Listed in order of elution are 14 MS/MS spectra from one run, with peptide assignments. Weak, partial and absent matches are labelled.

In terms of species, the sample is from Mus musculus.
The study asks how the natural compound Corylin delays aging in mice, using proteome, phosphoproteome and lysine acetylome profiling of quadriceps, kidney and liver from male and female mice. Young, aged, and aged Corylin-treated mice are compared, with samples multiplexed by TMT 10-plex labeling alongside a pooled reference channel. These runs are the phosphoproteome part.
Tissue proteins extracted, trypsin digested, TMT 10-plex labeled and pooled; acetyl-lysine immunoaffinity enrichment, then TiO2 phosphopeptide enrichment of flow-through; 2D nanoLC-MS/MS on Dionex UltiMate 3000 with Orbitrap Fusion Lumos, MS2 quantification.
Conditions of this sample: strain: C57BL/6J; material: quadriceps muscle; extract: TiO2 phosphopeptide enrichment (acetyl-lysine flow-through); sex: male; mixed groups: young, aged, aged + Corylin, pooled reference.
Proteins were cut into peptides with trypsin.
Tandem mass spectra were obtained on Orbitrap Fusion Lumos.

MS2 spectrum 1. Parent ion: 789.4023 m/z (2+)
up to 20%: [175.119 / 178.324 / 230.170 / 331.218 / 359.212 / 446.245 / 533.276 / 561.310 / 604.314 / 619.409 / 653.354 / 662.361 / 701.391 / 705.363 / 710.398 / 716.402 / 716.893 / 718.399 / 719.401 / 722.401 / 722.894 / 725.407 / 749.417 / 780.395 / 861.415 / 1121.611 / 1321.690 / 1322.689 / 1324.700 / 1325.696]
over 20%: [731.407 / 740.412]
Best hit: [TMT6plex]-ESSATSS[Phospho]SK[TMT6plex]R
Match confidence: 0.50
Alternatives: [TMT6plex]-ESSATS[Phospho]SSK[TMT6plex]R (0.45)
Same sequence; the site is what is uncertain.
Protein's organism: Mus musculus
Fragment annotation (top candidate): 740.412 -> precursor-98^2 | 359.212 -> b1 | 230.170 -> whole tag | 1121.611 -> y9-98 | 619.409 -> y3 | 175.119 -> y1 | 604.314 -> b4 | 780.395 -> precursor-18^2 | 705.363 -> b5 | 331.218 -> a1 | 653.354 -> b9-98^2 | 861.415 -> b7-98 | 533.276 -> b3 | 446.245 -> b2 | 561.310 -> y9-98^2

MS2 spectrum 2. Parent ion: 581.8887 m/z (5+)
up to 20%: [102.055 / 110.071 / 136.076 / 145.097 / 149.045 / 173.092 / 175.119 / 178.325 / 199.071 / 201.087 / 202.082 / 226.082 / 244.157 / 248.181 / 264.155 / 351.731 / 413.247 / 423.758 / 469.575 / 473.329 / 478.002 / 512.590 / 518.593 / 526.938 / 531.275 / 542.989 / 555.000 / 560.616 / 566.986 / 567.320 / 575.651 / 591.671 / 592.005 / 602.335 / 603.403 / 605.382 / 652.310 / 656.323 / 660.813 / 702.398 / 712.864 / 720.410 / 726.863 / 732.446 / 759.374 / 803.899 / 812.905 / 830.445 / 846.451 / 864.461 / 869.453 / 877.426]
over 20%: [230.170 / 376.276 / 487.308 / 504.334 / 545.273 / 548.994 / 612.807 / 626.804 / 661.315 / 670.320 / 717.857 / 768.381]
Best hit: [TMT6plex]-K[TMT6plex]DSGY[Phospho]YSLTAENSSGSDTQK[TMT6plex]
Match confidence: 0.95
Precursor error: +2.5 ppm; Intensity explained: 65%; Protein's organism: Mus musculus
Fragment annotation: 376.276 -> y1 | 661.315 -> b7-18^2 | 768.381 -> b9-18^2 | 504.334 -> y2 | 230.170 -> whole tag | 670.320 -> b7^2 | 545.273 -> b5^2 | 487.308 -> y2-17 | 626.804 -> b6^2 | 717.857 -> b8-18^2 | 351.731 -> b2^2 | 605.382 -> y3 | 726.863 -> b8^2 | 423.758 -> b4^2 | 877.426 -> b11^2 | 244.157 -> y2-17^2 | 173.092 -> int TA | 864.461 -> y6 | 136.076 -> immonium Y | 145.097 -> int TA-28 | 720.410 -> y4 | 846.451 -> y6-18 | 702.398 -> y4-18 | 102.055 -> immonium E | 201.087 -> int AE | 202.082 -> int NS | 803.899 -> b10-18^2 | 812.905 -> b10^2

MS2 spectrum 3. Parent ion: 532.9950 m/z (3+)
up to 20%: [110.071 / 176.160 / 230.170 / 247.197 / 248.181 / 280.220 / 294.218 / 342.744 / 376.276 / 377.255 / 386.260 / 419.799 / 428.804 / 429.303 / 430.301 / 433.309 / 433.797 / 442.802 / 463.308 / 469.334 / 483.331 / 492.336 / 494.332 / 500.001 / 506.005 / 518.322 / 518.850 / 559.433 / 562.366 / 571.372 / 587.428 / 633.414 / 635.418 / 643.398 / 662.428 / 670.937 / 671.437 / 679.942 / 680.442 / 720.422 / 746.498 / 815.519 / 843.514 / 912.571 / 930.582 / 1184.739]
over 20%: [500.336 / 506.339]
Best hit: [TMT6plex]-K[TMT6plex]PS[Phospho]LVASK[TMT6plex]
Match confidence: 0.99
Precursor error: +0.7 ppm; Intensity explained: 59%; Protein's organism: Mus musculus
Fragment annotation: 500.336 -> precursor-98^3 | 230.170 -> whole tag | 294.218 -> b1^2 | 912.571 -> y7-98 | 377.255 -> b3-98^2 | 433.797 -> b4-98^2 | 463.308 -> y2 | 587.428 -> b1 | 483.331 -> b5-98^2 | 633.414 -> y4 | 376.276 -> y1 | 746.498 -> y5 | 518.850 -> b6-98^2 | 815.519 -> y6-98 | 342.744 -> b2^2 | 559.433 -> a1 | 562.366 -> b7-98^2

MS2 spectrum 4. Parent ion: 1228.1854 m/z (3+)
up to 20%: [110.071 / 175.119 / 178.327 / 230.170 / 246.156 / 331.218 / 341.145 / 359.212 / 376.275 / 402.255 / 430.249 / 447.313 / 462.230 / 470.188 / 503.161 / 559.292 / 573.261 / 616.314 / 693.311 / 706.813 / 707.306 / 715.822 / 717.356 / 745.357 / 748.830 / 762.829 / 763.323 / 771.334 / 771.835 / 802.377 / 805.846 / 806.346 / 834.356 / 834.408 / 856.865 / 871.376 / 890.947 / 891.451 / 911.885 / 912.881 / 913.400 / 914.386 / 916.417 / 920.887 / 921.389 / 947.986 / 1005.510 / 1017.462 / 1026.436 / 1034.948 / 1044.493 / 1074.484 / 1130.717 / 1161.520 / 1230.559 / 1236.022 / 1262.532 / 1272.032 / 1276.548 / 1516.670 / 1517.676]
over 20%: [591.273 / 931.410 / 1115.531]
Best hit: [TMT6plex]-EAEGEGNTGSDHQS[Phospho]TELDGTQDAIPAGDESEAR
Match confidence: 0.95
Alternatives: [TMT6plex]-EAEGEGNTGSDHQST[Phospho]ELDGTQDAIPAGDESEAR (0.05)
Same sequence; the site is what is uncertain.
Precursor error: -1.3 ppm; Intensity explained: 78%; Protein's organism: Mus musculus
Fragment annotation (top candidate): 931.410 -> y9 | 591.273 -> y5 | 1115.531 -> y11 | 559.292 -> b3 | 745.357 -> b5 | 246.156 -> y2 | 110.071 -> immonium H | 359.212 -> b1 | 230.170 -> whole tag | 1276.548 -> b11 | 806.346 -> b14-98^2+i | 916.417 -> b7 | 763.323 -> y7 | 771.835 -> b13^2+i | 462.230 -> y4 | 1034.948 -> b18-98^2 | 914.386 -> y9-17 | 802.377 -> b6 | 771.334 -> b13^2 | 1017.462 -> b8 | 707.306 -> b12^2 | 175.119 -> y1 | 430.249 -> b2 | 1044.493 -> y10 | 805.846 -> b14-98^2 | 331.218 -> a1 | 913.400 -> y9-18 | 616.314 -> b4 | 573.261 -> y5-18 | 834.356 -> y8 | 1074.484 -> b9 | 717.356 -> a5 | 1161.520 -> b10 | 762.829 -> b13-17^2 | 341.145 -> int PAGD | 470.188 -> int PAGDE | 920.887 -> b16-98^2 | 402.255 -> a2 | 1230.559 -> y12

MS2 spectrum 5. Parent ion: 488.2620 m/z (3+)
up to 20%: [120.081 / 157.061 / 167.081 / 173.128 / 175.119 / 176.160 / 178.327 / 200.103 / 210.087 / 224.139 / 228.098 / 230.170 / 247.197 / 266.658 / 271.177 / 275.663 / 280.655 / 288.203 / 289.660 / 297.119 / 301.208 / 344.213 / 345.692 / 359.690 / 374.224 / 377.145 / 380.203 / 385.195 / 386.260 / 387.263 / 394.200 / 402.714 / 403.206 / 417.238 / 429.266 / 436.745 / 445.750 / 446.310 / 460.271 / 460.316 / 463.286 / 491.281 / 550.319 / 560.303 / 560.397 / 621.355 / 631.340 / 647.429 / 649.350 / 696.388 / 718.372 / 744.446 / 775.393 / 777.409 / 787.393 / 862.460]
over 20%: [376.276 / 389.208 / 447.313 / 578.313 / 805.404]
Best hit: [TMT6plex]-NFSAS[Phospho]SIAK[TMT6plex]
Match confidence: 0.98
Precursor error: +0.5 ppm; Intensity explained: 63%; Protein's organism: Mus musculus
Fragment annotation: 447.313 -> y2 | 376.276 -> y1 | 805.404 -> b6-98 | 578.313 -> b3 | 491.281 -> b2 | 230.170 -> whole tag | 718.372 -> b5-98 | 344.213 -> b1 | 649.350 -> b4 | 560.397 -> y3 | 560.303 -> b3-18 | 463.286 -> a2 | 120.081 -> immonium F | 621.355 -> a4 | 550.319 -> a3 | 631.340 -> b4-18 | 647.429 -> y4

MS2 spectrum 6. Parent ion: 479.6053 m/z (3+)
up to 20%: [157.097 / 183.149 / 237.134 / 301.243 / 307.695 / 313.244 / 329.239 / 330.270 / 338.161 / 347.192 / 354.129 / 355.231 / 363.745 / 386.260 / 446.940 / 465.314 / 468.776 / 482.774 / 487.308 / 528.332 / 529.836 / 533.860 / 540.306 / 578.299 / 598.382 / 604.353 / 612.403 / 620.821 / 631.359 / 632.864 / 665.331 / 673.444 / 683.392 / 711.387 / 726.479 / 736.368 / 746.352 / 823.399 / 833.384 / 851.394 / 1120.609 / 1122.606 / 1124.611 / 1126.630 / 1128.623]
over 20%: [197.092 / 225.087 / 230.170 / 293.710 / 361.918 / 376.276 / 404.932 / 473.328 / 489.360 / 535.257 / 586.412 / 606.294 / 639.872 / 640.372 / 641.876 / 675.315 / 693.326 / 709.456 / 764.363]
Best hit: [TMT6plex]-VC[Methylthio]GASASPLK[TMT6plex]
Match confidence: 0.99
Precursor error: +0.5 ppm; Intensity explained: 52%; Protein's organism: Mus musculus
Fragment annotation: 376.276 -> y1 | 586.412 -> y3 | 489.360 -> y2 | 230.170 -> whole tag | 693.326 -> b5 | 675.315 -> b5-18 | 606.294 -> b4 | 293.710 -> y3^2 | 535.257 -> b3 | 764.363 -> b6 | 578.299 -> a4 | 329.239 -> b1 | 673.444 -> y4 | 665.331 -> a5 | 736.368 -> a6 | 851.394 -> b7 | 746.352 -> b6-18 | 833.384 -> b7-18 | 301.243 -> a1 | 823.399 -> a7

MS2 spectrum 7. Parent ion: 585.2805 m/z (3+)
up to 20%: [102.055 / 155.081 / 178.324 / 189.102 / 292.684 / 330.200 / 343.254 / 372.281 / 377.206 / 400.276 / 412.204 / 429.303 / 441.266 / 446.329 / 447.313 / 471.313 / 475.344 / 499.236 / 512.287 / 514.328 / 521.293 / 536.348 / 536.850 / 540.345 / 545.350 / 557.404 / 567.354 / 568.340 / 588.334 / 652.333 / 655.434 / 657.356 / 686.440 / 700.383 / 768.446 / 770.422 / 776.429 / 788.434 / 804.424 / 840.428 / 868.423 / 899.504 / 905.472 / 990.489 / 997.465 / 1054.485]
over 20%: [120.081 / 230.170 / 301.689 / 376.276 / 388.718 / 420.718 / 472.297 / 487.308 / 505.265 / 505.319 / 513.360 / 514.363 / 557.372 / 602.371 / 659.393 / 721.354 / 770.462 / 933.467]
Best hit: [TMT6plex]-M[Oxidation]QFS[Phospho]FEGPEK[TMT6plex]
Match confidence: 0.99
Precursor error: -0.2 ppm; Intensity explained: 46%; Protein's organism: Mus musculus
Fragment annotation: 376.276 -> y1 | 230.170 -> whole tag | 659.393 -> y4 | 505.319 -> y2 | 301.689 -> y3^2 | 602.371 -> y3 | 505.265 -> b2 | 487.308 -> y2-18 | 120.081 -> immonium F | 721.354 -> b4-98 | 868.423 -> b5-98 | 330.200 -> y4^2 | 997.465 -> b6-98 | 441.266 -> b2-64 | 377.206 -> b1 | 1054.485 -> b7-98 | 652.333 -> b3 | 770.422 -> y5-18 | 102.055 -> immonium E | 788.434 -> y5 | 588.334 -> b3-64 | 292.684 -> y3-18^2

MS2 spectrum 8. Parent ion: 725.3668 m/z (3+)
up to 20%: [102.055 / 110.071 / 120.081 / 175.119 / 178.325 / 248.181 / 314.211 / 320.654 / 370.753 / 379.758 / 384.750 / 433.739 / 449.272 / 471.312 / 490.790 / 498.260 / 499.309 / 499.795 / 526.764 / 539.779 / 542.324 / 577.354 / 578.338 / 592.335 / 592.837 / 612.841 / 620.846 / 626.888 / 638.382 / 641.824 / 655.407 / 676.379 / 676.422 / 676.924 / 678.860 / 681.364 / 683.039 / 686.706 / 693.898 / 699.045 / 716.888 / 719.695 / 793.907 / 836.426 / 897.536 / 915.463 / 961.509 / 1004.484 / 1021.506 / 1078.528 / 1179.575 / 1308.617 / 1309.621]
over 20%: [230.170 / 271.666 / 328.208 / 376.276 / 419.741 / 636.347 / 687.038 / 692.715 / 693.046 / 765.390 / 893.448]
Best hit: [TMT6plex]-RSS[Phospho]LIETGQGAEGGFSLR
Match confidence: 0.85
Alternatives: [TMT6plex]-RS[Phospho]SLIETGQGAEGGFSLR (0.15)
Same sequence; the site is what is uncertain.
Precursor error: +2.5 ppm; Intensity explained: 49%; Protein's organism: Mus musculus
Fragment annotation (top candidate): 893.448 -> y9 | 328.208 -> b4-98^2 | 271.666 -> b3-98^2 | 636.347 -> y6 | 230.170 -> whole tag | 765.390 -> y7 | 1078.528 -> y11 | 449.272 -> b6-98^2 | 498.260 -> b6^2 | 175.119 -> y1 | 1179.575 -> y12 | 836.426 -> y8 | 1309.621 -> y13+i | 1308.617 -> y13 | 539.779 -> b7-18^2 | 620.846 -> b10-98^2 | 719.695 -> precursor-17^3 | 320.654 -> b3^2 | 1021.506 -> y10 | 592.837 -> b9-98^2+i | 542.324 -> b3-98 | 120.081 -> immonium F | 384.750 -> b5-98^2 | 592.335 -> b9-98^2 | 655.407 -> b4-98 | 499.795 -> b7-98^2 | 1004.484 -> y10-17 | 433.739 -> b5^2 | 897.536 -> b6-98 | 102.055 -> immonium E

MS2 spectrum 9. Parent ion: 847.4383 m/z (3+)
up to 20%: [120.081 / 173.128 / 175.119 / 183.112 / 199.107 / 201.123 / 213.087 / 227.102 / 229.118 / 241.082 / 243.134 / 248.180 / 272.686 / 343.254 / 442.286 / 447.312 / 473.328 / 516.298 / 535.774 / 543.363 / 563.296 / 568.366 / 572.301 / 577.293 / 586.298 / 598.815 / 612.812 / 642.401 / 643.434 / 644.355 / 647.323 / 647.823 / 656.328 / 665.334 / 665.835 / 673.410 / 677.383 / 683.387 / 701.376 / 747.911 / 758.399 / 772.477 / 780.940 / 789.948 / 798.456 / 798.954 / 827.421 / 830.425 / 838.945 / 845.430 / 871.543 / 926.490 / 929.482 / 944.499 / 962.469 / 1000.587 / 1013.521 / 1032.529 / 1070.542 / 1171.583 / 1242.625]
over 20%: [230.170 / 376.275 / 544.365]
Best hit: [TMT6plex]-ATNQGGSVS[Phospho]GTASLEVEVPAK[TMT6plex]
Match confidence: 0.95
Precursor error: -0.2 ppm; Intensity explained: 62%; Protein's organism: Mus musculus
Fragment annotation: 544.365 -> y3 | 376.275 -> y1 | 230.170 -> whole tag | 447.312 -> y2 | 643.434 -> y4 | 772.477 -> y5 | 944.499 -> b8 | 845.430 -> b7 | 758.399 -> b6 | 871.543 -> y6 | 644.355 -> b4 | 201.123 -> int SL | 229.118 -> int EV | 701.376 -> b5 | 272.686 -> y3^2 | 827.421 -> b7-18 | 1000.587 -> y7 | 1013.521 -> b9-98 | 183.112 -> int SL-18 | 243.134 -> int LE | 926.490 -> b8-18 | 1242.625 -> b12-98 | 516.298 -> b3 | 1070.542 -> b10-98 | 173.128 -> int SL-28 | 1171.583 -> b11-98

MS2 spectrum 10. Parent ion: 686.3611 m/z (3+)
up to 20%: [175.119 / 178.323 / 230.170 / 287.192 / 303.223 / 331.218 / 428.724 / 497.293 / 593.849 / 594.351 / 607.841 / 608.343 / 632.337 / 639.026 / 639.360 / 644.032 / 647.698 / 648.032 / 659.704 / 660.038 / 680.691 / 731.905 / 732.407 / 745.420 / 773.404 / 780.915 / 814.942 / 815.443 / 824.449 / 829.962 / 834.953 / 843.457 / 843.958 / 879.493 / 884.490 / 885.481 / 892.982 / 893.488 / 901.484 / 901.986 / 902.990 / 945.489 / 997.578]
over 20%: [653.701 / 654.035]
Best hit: [TMT6plex]-TPS[Phospho]FETALRLPSSSVR
Match confidence: 0.98
Precursor error: +2.8 ppm; Intensity explained: 30%; Protein's organism: Mus musculus
Fragment annotation: 653.701 -> precursor-98^3 | 632.337 -> y6 | 331.218 -> b1 | 814.942 -> y15-98^2 | 175.119 -> y1 | 594.351 -> y11^2+i | 593.849 -> y11^2 | 230.170 -> whole tag | 745.420 -> y7 | 773.404 -> b5-98 | 303.223 -> a1 | 732.407 -> y13^2+i | 680.691 -> precursor-17^3 | 843.457 -> b14-98^2 | 884.490 -> y8-17 | 731.905 -> y13^2 | 608.343 -> b9-98^2+i | 497.293 -> b3-98 | 607.841 -> b9-98^2 | 945.489 -> b7-98 | 997.578 -> y9-17

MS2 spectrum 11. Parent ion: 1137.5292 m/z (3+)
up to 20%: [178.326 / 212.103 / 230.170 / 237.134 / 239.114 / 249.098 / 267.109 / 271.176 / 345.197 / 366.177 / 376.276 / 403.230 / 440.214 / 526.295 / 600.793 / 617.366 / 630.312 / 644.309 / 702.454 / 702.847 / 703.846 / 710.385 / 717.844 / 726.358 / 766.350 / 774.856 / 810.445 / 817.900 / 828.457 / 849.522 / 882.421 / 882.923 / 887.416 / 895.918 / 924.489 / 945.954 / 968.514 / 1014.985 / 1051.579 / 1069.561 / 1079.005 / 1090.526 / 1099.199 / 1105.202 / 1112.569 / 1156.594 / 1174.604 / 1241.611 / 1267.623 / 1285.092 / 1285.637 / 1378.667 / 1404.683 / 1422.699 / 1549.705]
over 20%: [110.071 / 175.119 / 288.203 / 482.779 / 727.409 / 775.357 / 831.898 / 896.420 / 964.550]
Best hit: [TMT6plex]-DK[TMT6plex]FDSC[Methylthio]SFDLEVHESTGTT[Phospho]PNIDIR
Match confidence: 0.55
Alternatives: [TMT6plex]-DK[TMT6plex]FDSC[Methylthio]SFDLEVHESTGT[Phospho]TPNIDIR (0.40)
Same sequence; the site is what is uncertain.
Protein's organism: Mus musculus
Fragment annotation (top candidate): 288.203 -> y2 | 775.357 -> b9^2 | 727.409 -> y6 | 896.420 -> b11^2 | 831.898 -> b10^2 | 110.071 -> immonium H | 482.779 -> b4^2 | 175.119 -> y1 | 964.550 -> b4 | 945.954 -> b12^2 | 230.170 -> whole tag | 267.109 -> int HE | 1549.705 -> b9 | 1156.594 -> y11-98 | 1079.005 -> b14^2 | 810.445 -> y7-98 | 345.197 -> b1 | 440.214 -> int PNID | 366.177 -> int EVH | 403.230 -> y3 | 717.844 -> b8^2 | 212.103 -> int PN | 968.514 -> y9-98 | 237.134 -> int VH | 1285.637 -> y12-98 | 1069.561 -> y10-98 | 1422.699 -> y13-98 | 766.350 -> b9-18^2 | 849.522 -> b3 | 600.793 -> b6^2 | 644.309 -> b7^2 | 271.176 -> y2-17 | 1051.579 -> b5 | 239.114 -> int HE-28 | 702.454 -> b2 | 887.416 -> b11-18^2 | 526.295 -> b5^2 | 249.098 -> int HE-18 | 710.385 -> y6-17

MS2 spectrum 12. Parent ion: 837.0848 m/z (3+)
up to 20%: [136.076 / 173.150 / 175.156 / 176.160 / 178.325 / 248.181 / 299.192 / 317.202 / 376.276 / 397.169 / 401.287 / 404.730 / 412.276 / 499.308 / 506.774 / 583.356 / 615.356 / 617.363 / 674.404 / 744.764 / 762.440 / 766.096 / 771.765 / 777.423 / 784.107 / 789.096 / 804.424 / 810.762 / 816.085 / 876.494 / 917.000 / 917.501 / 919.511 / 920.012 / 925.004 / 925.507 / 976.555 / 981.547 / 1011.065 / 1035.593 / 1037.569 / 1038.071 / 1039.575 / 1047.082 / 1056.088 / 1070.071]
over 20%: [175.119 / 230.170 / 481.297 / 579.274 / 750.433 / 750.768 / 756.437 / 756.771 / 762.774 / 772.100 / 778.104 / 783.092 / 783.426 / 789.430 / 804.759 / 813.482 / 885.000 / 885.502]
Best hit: [TMT6plex]-S[Phospho]LS[Phospho]PTYIELM[Oxidation]RPVSELIR
Match confidence: 0.65
Alternatives: [TMT6plex]-S[Phospho]LSPTY[Phospho]IELM[Oxidation]RPVSELIR (0.20); none of these (0.15)
Same sequence; the site is what is uncertain.
Protein's organism: Mus musculus
Fragment annotation (top candidate): 885.502 -> y15-64^2+i | 885.000 -> y15-64^2 | 230.170 -> whole tag | 579.274 -> b3-98 | 175.119 -> y1 | 813.482 -> y7 | 412.276 -> b2-98 | 401.287 -> y3 | 583.356 -> y10-64^2 | 397.169 -> b1 | 136.076 -> immonium Y | 617.363 -> y5 | 804.424 -> precursor-98^3 | 917.000 -> y15^2 | 615.356 -> y10^2

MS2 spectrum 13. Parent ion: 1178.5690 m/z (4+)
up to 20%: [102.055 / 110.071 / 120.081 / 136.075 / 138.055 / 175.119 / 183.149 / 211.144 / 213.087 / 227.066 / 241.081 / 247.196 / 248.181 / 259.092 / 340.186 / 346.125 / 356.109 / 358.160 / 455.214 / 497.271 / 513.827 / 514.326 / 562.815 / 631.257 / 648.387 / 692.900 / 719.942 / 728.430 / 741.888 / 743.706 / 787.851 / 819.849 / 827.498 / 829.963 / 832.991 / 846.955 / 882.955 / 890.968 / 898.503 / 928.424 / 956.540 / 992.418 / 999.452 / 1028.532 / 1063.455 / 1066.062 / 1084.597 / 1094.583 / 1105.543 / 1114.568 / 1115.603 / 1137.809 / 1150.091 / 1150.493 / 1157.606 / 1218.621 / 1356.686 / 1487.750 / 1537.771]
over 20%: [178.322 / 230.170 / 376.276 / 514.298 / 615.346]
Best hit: [TMT6plex]-EM[Oxidation]QENDASM[Oxidation]QNVVFDYLHATAFQGTPLAQAVEGPSENVRR
Match confidence: 0.90
Precursor error: +4.0 ppm; Intensity explained: 25%; Protein's organism: Mus musculus
Fragment annotation: 230.170 -> whole tag | 1218.621 -> y23^2 | 175.119 -> y1 | 1150.091 -> y22^2 | 1114.568 -> y21^2 | 1063.455 -> b7 | 1028.532 -> y19^2 | 120.081 -> immonium F | 110.071 -> immonium H | 1150.493 -> b8 | 136.075 -> immonium Y | 1356.686 -> y25^2 | 102.055 -> immonium E | 992.418 -> b6 | 1487.750 -> y27^2 | 890.968 -> y17^2 | 999.452 -> b7-64 | 928.424 -> b6-64

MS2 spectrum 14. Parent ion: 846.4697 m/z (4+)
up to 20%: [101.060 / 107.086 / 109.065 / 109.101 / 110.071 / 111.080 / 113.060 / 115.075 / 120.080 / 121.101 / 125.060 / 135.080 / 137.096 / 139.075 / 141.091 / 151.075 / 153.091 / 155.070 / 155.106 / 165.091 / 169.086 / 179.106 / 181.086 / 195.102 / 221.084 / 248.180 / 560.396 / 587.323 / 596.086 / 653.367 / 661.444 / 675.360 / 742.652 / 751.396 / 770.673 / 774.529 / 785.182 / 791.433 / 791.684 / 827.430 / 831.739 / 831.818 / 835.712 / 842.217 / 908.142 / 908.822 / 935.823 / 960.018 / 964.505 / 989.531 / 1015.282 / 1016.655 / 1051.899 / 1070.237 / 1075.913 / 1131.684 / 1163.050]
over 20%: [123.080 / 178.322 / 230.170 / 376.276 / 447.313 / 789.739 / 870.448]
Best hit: [TMT6plex]-LEDEC[Methylthio]SELK[TMT6plex]K[TMT6plex]DIDDLELTLAK[TMT6plex]
Match confidence: 0.99
Precursor error: +1.8 ppm; Intensity explained: 33%
Fragment annotation: 230.170 -> whole tag | 870.448 -> b16^3 | 447.313 -> y2 | 789.739 -> b14^3 | 376.276 -> y1 | 751.396 -> b13^3 | 908.142 -> b17^3 | 661.444 -> y4 | 675.360 -> b11^3 | 560.396 -> y3 | 842.217 -> precursor-17^4 | 1016.655 -> y7 | 774.529 -> y5 | 1131.684 -> y8 | 827.430 -> b15^3 | 587.323 -> b3